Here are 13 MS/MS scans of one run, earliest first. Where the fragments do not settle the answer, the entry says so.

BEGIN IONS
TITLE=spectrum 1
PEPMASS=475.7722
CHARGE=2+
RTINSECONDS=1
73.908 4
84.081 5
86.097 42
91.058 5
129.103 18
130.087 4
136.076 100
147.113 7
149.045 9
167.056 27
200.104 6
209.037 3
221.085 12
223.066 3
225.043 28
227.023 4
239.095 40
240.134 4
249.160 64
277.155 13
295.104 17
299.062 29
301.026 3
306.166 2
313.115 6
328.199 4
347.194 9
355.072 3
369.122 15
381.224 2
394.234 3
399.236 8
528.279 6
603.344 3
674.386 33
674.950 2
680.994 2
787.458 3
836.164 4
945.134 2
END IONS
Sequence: YIAQKAEK (99%)
Modified residues: none
Error: +6.9 ppm
Backbone bonds with an ion: 5 of 7
Annotation: y1 at 147.113 | y3 at 347.194 | y5 at 603.344 | y6 at 674.386 | y7 at 787.458 | y7++ at 394.234 | b2 at 277.155 | y1-H2O at 129.103 | y1-NH3 at 130.087 | a2 at 249.160 | int AQ at 200.104 | int AQK at 328.199 | int AQKA at 399.236 | K-NH3 immonium at 84.081 | L/I immonium at 86.097 | Y immonium at 136.076

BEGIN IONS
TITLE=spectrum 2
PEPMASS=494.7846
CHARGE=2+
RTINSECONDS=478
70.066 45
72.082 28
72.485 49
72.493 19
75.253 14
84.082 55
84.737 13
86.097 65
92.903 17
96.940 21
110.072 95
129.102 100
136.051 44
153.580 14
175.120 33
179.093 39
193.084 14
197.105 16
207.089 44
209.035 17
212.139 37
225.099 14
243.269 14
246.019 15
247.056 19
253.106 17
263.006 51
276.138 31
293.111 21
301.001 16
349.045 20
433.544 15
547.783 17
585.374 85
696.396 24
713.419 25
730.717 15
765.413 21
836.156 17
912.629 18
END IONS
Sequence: M[Oxidation]KQPVTLR (90%)
Modified residues: oxidation on M1
Error: +1.1 ppm
Backbone bonds with an ion: 3 of 7
Annotation: y1 at 175.120 | y5 at 585.374 | y6 at 713.419 | b2 at 276.138 | y6-NH3 at 696.396 | b2-CH4SO at 212.139 | P immonium at 70.066 | V immonium at 72.082 | K-NH3 immonium at 84.082 | L/I immonium at 86.097

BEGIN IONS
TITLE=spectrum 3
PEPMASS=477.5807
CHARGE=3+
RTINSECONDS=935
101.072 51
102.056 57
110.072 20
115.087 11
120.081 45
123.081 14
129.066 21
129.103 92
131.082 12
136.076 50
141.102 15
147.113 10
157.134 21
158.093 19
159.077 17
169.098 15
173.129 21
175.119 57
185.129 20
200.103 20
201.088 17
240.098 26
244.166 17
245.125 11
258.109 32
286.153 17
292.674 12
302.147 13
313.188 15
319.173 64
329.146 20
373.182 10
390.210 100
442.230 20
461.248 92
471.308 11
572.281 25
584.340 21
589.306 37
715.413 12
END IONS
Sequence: LAQELSAEQAAGSR (99%)
Modified residues: none
Error: +2.9 ppm
Backbone bonds with an ion: 8 of 13
Annotation: y1 at 175.119 | y3 at 319.173 | y4 at 390.210 | y5 at 461.248 | y6 at 589.306 | b2 at 185.129 | b3 at 313.188 | b4 at 442.230 | y1-NH3 at 158.093 | y2-NH3 at 245.125 | y3-NH3 at 302.147 | y4-NH3 at 373.182 | y6-NH3 at 572.281 | y6-H2O++ at 286.153 | a2 at 157.134 | int AG at 129.066 | int SA-CO at 131.082 | int SA at 159.077 | int AQ at 200.103 | int AE at 201.088 | int QE-H2O at 240.098 | int QE at 258.109 | int AQE at 329.146 | Q immonium at 101.072 | E immonium at 102.056

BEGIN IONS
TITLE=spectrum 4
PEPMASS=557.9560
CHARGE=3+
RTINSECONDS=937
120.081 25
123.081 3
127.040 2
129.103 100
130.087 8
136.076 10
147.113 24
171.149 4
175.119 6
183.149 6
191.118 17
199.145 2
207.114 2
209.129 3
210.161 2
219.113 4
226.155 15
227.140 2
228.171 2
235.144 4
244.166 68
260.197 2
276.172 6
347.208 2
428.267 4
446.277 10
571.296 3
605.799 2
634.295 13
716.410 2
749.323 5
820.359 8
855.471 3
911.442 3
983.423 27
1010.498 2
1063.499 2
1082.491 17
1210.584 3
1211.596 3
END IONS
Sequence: AFKVYADAYRQDPK (90%)
Modified residues: none
Error: +2.7 ppm
Backbone bonds with an ion: 5 of 13
Annotation: y1 at 147.113 | y2 at 244.166 | b2 at 219.113 | b3 at 347.208 | b4 at 446.277 | y1-H2O at 129.103 | y1-NH3 at 130.087 | y2-H2O at 226.155 | y2-NH3 at 227.140 | b4-H2O at 428.267 | a2 at 191.118 | int KV at 228.171 | int FK at 276.172 | F immonium at 120.081 | Y immonium at 136.076

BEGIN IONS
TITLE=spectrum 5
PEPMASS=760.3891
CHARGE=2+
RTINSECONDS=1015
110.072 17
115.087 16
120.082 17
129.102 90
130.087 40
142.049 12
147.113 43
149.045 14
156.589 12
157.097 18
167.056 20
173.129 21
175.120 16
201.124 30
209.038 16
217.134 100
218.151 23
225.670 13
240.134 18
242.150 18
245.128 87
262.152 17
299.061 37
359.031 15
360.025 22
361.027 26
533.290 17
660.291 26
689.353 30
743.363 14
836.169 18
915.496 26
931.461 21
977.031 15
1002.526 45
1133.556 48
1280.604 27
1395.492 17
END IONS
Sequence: AAPFMSNGDRLAAAK (99%)
Modified residues: none
Error: +1.5 ppm
Backbone bonds with an ion: 7 of 14
Annotation: y1 at 147.113 | y2 at 218.151 | y9 at 915.496 | y10 at 1002.526 | y11 at 1133.556 | y13++ at 689.353 | b3 at 240.134 | y1-H2O at 129.102 | y1-NH3 at 130.087 | y2-NH3 at 201.124 | a2 at 115.087 | F immonium at 120.082

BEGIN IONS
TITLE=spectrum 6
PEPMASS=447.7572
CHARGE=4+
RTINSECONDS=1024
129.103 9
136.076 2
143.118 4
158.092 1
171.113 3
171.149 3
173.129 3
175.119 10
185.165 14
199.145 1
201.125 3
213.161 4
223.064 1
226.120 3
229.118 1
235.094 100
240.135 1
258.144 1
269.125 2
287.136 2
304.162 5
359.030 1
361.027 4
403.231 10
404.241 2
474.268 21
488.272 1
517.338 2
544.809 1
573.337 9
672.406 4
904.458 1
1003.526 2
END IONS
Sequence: VLSNKMDKTVVVAVER (90%)
Modified residues: none
Error: +1.2 ppm
Backbone bonds with an ion: 7 of 15
Annotation: y1 at 175.119 | y2 at 304.162 | y3 at 403.231 | y4 at 474.268 | y5 at 573.337 | y6 at 672.406 | b2 at 213.161 | y1-NH3 at 158.092 | y2-NH3 at 287.136 | a2 at 185.165

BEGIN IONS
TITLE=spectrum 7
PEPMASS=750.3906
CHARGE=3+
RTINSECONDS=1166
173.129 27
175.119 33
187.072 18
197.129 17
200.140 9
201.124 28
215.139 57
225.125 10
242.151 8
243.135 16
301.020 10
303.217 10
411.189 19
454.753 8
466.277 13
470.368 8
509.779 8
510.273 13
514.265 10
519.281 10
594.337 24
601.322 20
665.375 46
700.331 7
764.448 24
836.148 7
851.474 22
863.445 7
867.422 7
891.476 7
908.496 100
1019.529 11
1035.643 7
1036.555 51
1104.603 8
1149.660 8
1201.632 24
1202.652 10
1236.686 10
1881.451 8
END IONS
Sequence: ELADAKQEGASLQGSVAQYKR (99%)
Modified residues: none
Error: +2.3 ppm
Backbone bonds with an ion: 11 of 20
Annotation: y1 at 175.119 | y2 at 303.217 | y3 at 466.277 | y4 at 594.337 | y5 at 665.375 | y6 at 764.448 | y7 at 851.474 | y8 at 908.496 | y8++ at 454.753 | y9 at 1036.555 | y11 at 1236.686 | b2 at 243.135 | y8-NH3 at 891.476 | y9-NH3 at 1019.529 | y9-H2O++ at 509.779 | y9-NH3++ at 510.273 | b2-H2O at 225.125 | b4-H2O at 411.189 | b8-H2O at 867.422 | a2 at 215.139 | int SL-CO at 173.129 | int AD at 187.072 | int AK at 200.140 | int SL at 201.124 | int LQ at 242.151

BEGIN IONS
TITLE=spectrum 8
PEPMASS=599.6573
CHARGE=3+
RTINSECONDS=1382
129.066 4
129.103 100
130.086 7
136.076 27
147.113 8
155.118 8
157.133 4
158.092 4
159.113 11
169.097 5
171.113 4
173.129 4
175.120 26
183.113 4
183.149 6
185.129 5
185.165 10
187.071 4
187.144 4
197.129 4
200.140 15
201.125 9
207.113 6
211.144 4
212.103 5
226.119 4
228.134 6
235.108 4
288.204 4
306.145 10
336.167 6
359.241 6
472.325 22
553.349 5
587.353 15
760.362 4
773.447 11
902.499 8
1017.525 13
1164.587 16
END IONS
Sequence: KAAYAKFDESVDLALR (99%)
Modified residues: none
Error: +1.8 ppm
Backbone bonds with an ion: 10 of 15
Annotation: y1 at 175.120 | y2 at 288.204 | y3 at 359.241 | y4 at 472.325 | y5 at 587.353 | y7 at 773.447 | y8 at 902.499 | y9 at 1017.525 | y10 at 1164.587 | b2 at 200.140 | y1-NH3 at 158.092 | b2-NH3 at 183.113 | int LA-CO at 157.133 | int LA at 185.129 | int AY-CO at 207.113 | int AY at 235.108 | int AAY at 306.145 | Y immonium at 136.076

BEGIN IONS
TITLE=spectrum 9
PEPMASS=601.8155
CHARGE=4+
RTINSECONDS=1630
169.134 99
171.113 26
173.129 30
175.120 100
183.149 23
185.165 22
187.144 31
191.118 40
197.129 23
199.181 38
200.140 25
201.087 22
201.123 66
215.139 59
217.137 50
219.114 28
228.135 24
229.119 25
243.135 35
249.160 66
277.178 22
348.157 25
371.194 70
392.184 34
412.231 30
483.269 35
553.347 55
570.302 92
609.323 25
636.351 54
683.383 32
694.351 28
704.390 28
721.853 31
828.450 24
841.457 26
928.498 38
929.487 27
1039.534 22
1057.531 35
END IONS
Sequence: LMNLHPDVQSLVESGTISAGHAK (90%)
Modified residues: none
Error: +4.7 ppm
Backbone bonds with an ion: 7 of 22
Annotation: y4 at 412.231 | y5 at 483.269 | y6 at 570.302 | y7 at 683.383 | y9 at 841.457 | y11 at 1057.531 | b5 at 609.323 | y2-H2O at 200.140 | y2-NH3 at 201.123 | a2 at 217.137

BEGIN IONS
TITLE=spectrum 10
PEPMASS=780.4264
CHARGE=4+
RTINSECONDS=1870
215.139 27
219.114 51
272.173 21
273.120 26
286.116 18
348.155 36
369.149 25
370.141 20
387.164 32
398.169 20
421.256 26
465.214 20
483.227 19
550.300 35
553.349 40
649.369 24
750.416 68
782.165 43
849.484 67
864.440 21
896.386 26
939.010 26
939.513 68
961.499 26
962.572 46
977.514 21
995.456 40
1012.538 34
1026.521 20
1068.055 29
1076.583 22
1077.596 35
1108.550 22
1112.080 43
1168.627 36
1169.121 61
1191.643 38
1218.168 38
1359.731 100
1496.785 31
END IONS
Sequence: AINGNTIVLAQGLKNDHPANDIVTVEFVR (99%)
Modified residues: none
Error: +6.2 ppm
Backbone bonds with an ion: 14 of 28
Annotation: y3 at 421.256 | y4 at 550.300 | y5 at 649.369 | y6 at 750.416 | y7 at 849.484 | y8 at 962.572 | y9 at 1077.596 | y10 at 1191.643 | y12 at 1359.731 | y13 at 1496.785 | y18++ at 1012.538 | y20++ at 1112.080 | y21++ at 1168.627 | y22++ at 1218.168 | y19-NH3++ at 1068.055 | int TI at 215.139 | int GNT at 273.120 | int NGN at 286.116 | int NGNT at 387.164 | int PAND at 398.169 | y21++ 13C at 1169.121

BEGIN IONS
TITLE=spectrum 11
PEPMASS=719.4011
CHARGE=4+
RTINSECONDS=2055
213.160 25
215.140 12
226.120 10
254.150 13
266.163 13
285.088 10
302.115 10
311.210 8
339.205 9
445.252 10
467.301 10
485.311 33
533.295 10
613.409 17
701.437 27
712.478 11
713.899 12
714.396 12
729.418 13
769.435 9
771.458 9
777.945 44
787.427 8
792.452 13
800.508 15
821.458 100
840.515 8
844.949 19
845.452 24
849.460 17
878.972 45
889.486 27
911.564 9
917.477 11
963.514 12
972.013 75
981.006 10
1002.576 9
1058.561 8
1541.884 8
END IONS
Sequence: HKTLGVEGVQFHPESILTTVGKDLLR (60%); else another sequence or form (40%)
Annotation: y6 at 701.437 | y7 at 800.508 | y14 at 1541.884 | y14++ at 771.458 | b2 at 266.163

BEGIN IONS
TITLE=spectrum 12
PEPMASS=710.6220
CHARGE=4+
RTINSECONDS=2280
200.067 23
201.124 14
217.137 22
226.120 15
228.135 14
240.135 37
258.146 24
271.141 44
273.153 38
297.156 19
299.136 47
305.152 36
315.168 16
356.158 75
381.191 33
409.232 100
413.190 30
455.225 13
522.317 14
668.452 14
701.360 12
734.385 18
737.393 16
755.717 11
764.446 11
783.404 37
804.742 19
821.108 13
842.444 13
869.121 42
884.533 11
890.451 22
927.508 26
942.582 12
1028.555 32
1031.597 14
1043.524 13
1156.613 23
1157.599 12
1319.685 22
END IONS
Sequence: GIGSLFVTNDREIIGILTDTDMM[Oxidation]RR (55%); else GIGSLFVTNDREIIGILTDTDM[Oxidation]MRR (35%)
Localization is not certain.
Annotation, taking the likeliest candidate: y4++ at 305.152 | y6++ at 413.190 | y19+++ at 755.717 | y20+++ at 804.742 | y21+++ at 842.444 | y23+++ at 890.451 | b3 at 228.135 | b4 at 315.168 | y4-CH4SO++ at 273.153 | y6-CH4SO++ at 381.191 | b4-H2O at 297.156

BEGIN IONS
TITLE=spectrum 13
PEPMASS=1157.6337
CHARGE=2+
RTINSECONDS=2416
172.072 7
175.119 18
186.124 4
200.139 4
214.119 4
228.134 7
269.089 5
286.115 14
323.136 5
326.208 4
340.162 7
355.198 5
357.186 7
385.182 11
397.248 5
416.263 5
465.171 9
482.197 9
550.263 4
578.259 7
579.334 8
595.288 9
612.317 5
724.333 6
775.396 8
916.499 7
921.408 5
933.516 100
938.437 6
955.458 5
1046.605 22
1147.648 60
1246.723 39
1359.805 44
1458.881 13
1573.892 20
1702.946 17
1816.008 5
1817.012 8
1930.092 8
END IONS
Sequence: GNNVNLEDVLVTIPSAVYGALR (90%)
Modified residues: none
Error: +8.6 ppm
Backbone bonds with an ion: 15 of 21
Annotation: y1 at 175.119 | y4 at 416.263 | y5 at 579.334 | y9 at 933.516 | y10 at 1046.605 | y11 at 1147.648 | y12 at 1246.723 | y13 at 1359.805 | y14 at 1458.881 | y15 at 1573.892 | y16 at 1702.946 | y17 at 1816.008 | y18 at 1930.092 | b2 at 172.072 | b3 at 286.115 | b4 at 385.182 | b6 at 612.317 | b9 at 955.458 | y9-NH3 at 916.499 | b3-NH3 at 269.089 | b5-NH3 at 482.197 | b6-NH3 at 595.288 | b7-NH3 at 724.333 | b9-NH3 at 938.437 | int NV-CO at 186.124 | int NL-CO at 200.139 | int NV at 214.119 | int NL at 228.134 | int PSAV at 355.198 | y17 13C at 1817.012

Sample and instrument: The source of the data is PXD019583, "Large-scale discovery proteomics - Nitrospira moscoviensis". The sample derives from Nitrospira moscoviensis. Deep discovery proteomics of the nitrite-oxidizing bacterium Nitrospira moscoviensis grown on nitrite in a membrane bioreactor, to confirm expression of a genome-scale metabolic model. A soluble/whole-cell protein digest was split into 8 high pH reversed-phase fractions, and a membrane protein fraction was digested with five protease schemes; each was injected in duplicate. The peptides come from proteins digested with trypsin. The instrument in this experiment was Q Exactive.